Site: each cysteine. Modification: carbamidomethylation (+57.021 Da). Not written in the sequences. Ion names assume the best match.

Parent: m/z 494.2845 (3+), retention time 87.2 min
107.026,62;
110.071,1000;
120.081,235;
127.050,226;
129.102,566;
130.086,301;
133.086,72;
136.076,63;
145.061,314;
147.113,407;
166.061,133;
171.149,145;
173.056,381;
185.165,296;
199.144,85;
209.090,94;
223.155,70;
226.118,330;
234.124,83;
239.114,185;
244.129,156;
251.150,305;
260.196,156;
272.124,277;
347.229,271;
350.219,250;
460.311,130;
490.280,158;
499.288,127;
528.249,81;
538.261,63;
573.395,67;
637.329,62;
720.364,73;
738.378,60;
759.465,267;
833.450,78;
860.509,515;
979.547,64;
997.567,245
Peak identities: y1 147.113, y2 260.196, y3 347.229, y4 460.311, y5 573.395, y7 759.465, y8 860.509, y9 997.567, y9^2 499.288, b2 173.056, b3 272.124, y1-H2O 129.102, y1-NH3 130.086, y9-H2O^2 490.280, a2 145.061, a3 244.129, int. VV-CO 171.149, int. VV 199.144, int. IH-CO 223.155, int. HT 239.114, int. IH 251.150, int. VIH 350.219, imm. H 110.071
Proposed sequence: DGVVIHTGEILSLK
Est. probability: 99%
Modifications: none
Elemental formula: C66H113N17O21
Calculated mass: 1479.8297 Da
Cleavages seen: 10 of 13
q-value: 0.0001
Taxon: Helicobacter pylori
Neutral mass: 1479.832 Da
Residues the ladder does not order: D1-G2, V4-I5, G8-E9

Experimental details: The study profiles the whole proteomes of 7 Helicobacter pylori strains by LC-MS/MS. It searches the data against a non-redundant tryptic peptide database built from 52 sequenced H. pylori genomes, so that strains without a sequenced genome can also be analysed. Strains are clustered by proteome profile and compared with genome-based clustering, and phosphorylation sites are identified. Proteins were digested with trypsin.